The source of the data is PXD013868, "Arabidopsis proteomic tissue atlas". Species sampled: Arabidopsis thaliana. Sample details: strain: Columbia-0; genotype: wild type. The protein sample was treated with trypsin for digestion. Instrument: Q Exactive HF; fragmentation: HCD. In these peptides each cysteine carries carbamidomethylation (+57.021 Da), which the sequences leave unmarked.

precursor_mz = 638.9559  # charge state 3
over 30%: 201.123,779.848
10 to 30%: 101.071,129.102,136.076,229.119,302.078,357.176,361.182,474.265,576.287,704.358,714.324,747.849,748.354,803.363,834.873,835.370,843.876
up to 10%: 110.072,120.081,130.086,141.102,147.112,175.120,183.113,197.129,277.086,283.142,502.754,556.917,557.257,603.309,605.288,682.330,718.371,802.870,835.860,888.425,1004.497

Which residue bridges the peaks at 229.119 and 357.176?
The gap equals 128.057 and corresponds to glutamine (Q), which has a residue mass of 128.059.

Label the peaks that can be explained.
  101.071 immonium Q
  120.081 immonium F
  175.120 y1
  201.123 a2
  229.119 b2
  277.086 internal-M(+15.99)E
  357.176 b3
  361.182 y3
  474.265 y4
  502.754 y9++
  576.287 y10++
  603.309 y5
  682.330 y12-CH4SO++
  704.358 y6
  714.324 y12++
  747.849 y13-CH4SO++
  748.354 y13-CH4SO++ 13C
  779.848 y13++
  834.873 y14-H2O++
  835.370 y14-NH3++
  843.876 y14++
  1004.497 y9

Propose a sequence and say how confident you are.
DLQMM(+15.99)EFGDKTEIGER
Est. probability: 95%

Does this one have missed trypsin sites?
Yes, 1; the enzyme did not cut after K10.

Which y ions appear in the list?
y1, y3, y4, y5, y6, y9, y10, y12, y13 and y14.

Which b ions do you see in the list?
b2 and b3.